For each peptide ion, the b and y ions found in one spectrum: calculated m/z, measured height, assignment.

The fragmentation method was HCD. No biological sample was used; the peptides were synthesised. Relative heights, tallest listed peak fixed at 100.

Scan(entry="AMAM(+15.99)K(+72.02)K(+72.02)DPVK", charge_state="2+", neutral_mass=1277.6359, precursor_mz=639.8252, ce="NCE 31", peak_list=[(147.113, 88, "y1"), (203.085, 100, "b2"), (246.181, 7, "y2"), (274.122, 58, "b3"), (311.140, 4, "b5^2+"), (343.234, 91, "y3"), (411.198, 3, "b6^2+"), (421.157, 9, "b4"), (458.261, 39, "y4"), (503.268, 43, "y7^2+"), (538.786, 69, "y8^2+"), (566.772, 4, "b9^2+"), (604.307, 19, "y9^2+"), (658.377, 44, "y5"), (821.390, 6, "b6"), (858.493, 69, "y6"), (936.417, 4, "b7"), (1005.529, 39, "y7"), (1076.566, 78, "y8"), (1132.538, 5, "b9"), (1207.606, 1, "y9")])

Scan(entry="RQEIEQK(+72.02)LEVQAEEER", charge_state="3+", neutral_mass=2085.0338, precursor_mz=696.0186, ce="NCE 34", peak_list=[(175.119, 34, "y1"), (285.167, 3, "b2"), (304.162, 29, "y2"), (414.210, 15, "b3"), (433.204, 21, "y3"), (492.759, 58, "b7^2+"), (527.294, 26, "b4"), (549.301, 6, "b8^2+"), (562.247, 24, "y4"), (613.822, 4, "b9^2+"), (633.284, 72, "y5"), (656.336, 34, "b5"), (761.342, 68, "y6"), (784.395, 62, "b6"), (860.411, 71, "y7"), (984.511, 64, "b7"), (989.453, 100, "y8"), (1097.595, 18, "b8"), (1102.537, 44, "y9"), (1226.638, 34, "b9"), (1302.654, 8, "y10"), (1325.706, 6, "b10")])

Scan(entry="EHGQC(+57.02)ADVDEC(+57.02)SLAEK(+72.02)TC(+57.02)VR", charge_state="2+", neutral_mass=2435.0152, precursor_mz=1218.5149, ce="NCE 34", peak_list=[(175.119, 75, "y1"), (267.109, 100, "b2"), (324.130, 58, "b3"), (1539.678, 42, "y12"), (1753.773, 52, "y14")])

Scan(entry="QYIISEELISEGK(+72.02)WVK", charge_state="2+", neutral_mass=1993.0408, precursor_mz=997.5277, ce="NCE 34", peak_list=[(147.113, 18, "y1"), (246.181, 9, "y2"), (292.129, 96, "b2"), (405.213, 100, "b3"), (432.261, 36, "y3"), (518.297, 5, "b4"), (632.377, 16, "y4"), (689.398, 47, "y5"), (818.441, 22, "y6"), (863.415, 6, "b7"), (905.473, 83, "y7"), (1018.557, 48, "y8"), (1131.641, 33, "y9"), (1260.683, 18, "y10"), (1362.679, 3, "b12"), (1389.726, 17, "y11"), (1476.758, 56, "y12"), (1589.842, 31, "y13"), (1702.926, 5, "y14")])

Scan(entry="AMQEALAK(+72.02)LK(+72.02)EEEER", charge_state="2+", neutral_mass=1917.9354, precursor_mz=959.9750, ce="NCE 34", peak_list=[(175.119, 52, "y1"), (203.085, 16, "b2"), (304.162, 22, "y2"), (331.143, 53, "b3"), (433.204, 19, "y3"), (460.186, 16, "b4"), (531.223, 15, "b5"), (562.247, 21, "y4"), (644.307, 9, "b6"), (691.289, 25, "y5"), (715.344, 5, "b7"), (891.405, 57, "y6"), (1004.490, 67, "y7"), (1204.606, 72, "y8"), (1275.643, 100, "y9"), (1388.727, 61, "y10"), (1459.764, 42, "y11"), (1588.806, 20, "y12")])

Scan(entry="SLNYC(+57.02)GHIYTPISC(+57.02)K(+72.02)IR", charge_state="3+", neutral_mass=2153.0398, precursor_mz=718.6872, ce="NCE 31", peak_list=[(175.119, 85, "y1"), (201.123, 100, "b2"), (288.203, 22, "y2"), (315.166, 76, "b3"), (424.737, 6, "y6^2+"), (478.230, 2, "b4"), (488.319, 11, "y3"), (661.860, 4, "y10^2+"), (735.382, 9, "y5"), (758.901, 32, "y12^2+"), (848.466, 7, "y6"), (933.929, 9, "b15^2+"), (977.469, 36, "y15^2+"), (990.471, 19, "b16^2+"), (1306.589, 4, "b11")])

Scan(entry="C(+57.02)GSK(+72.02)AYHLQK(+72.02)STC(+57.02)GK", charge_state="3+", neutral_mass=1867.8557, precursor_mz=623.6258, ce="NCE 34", peak_list=[(147.113, 77, "y1"), (204.134, 100, "y2"), (552.245, 12, "y5"), (702.832, 14, "b11^2+"), (854.920, 82, "y14^2+")])

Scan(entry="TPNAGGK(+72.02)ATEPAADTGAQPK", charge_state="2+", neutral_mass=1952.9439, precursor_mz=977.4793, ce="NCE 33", peak_list=[(147.113, 7, "y1"), (199.108, 20, "b2"), (244.166, 45, "y2"), (313.151, 14, "b3"), (372.224, 5, "y3"), (384.188, 18, "b4"), (441.209, 8, "b5"), (443.261, 4, "y4"), (498.231, 8, "b6"), (500.241, 3, "b10^2+"), (500.283, 11, "y5"), (601.330, 32, "y6"), (698.347, 16, "b7"), (716.357, 12, "y7"), (769.384, 7, "b8"), (787.394, 10, "y8"), (858.432, 3, "y9"), (870.432, 3, "b9"), (926.955, 9, "y19^2+"), (955.484, 100, "y10"), (999.474, 18, "b10"), (1084.527, 22, "y11"), (1167.564, 5, "b12"), (1185.575, 42, "y12"), (1238.601, 6, "b13"), (1256.612, 48, "y13"), (1456.728, 12, "y14"), (1513.749, 17, "y15"), (1570.771, 27, "y16"), (1641.808, 9, "y17"), (1755.851, 8, "y18")])